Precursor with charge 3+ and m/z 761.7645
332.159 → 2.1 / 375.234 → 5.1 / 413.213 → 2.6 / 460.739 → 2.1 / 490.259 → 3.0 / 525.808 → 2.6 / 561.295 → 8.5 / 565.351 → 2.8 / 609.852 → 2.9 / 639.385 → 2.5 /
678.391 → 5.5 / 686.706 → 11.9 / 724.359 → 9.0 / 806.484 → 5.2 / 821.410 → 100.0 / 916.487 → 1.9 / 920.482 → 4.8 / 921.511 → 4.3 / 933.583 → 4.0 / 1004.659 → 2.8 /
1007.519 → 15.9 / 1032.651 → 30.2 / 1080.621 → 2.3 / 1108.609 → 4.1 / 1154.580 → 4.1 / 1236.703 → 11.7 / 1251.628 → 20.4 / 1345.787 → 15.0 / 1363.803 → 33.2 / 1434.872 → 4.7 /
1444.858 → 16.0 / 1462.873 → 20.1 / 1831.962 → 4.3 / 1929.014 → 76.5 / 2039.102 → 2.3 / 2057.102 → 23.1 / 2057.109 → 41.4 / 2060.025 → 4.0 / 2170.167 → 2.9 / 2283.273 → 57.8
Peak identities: {"y3": 375.23, "y4": 490.26, "y5": 561.30, "y6": 724.36, "y7": 821.41, "y8": 920.48, "y8++": 460.74, "y9": 1007.52, "y10": 1154.58, "y11": 1251.63, "y16": 1831.96, "y16++": 916.49, "y17": 1929.01, "y18": 2057.11, "b8": 933.58, "b9": 1032.65, "b10++": 565.35, "b12": 1363.80, "b13": 1462.87, "y18-H2O": 2039.10, "b12-H2O": 1345.79, "b13-H2O": 1444.86, "a9": 1004.66, "a13": 1434.87, "p": 2283.27, "PFS internal": 332.16, "PERPVV internal": 678.39}
Top candidate: IIKPERPVVPFSVPYADSLR, secure, 99%
Modifications: none; Formula: C107H171N27O28; Calculated mass: 2282.2787 Da; Precursor error: -3.1 ppm; Intensity explained: 86%; Bond coverage: 13 of 19; Protein match: Apolipoprotein M (A0A8D0AQM8); Residues: 51-70; Neutral mass: 2282.272 Da

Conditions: Protein digestion was performed with trypsin. Note that the instrument was timsTOF Pro.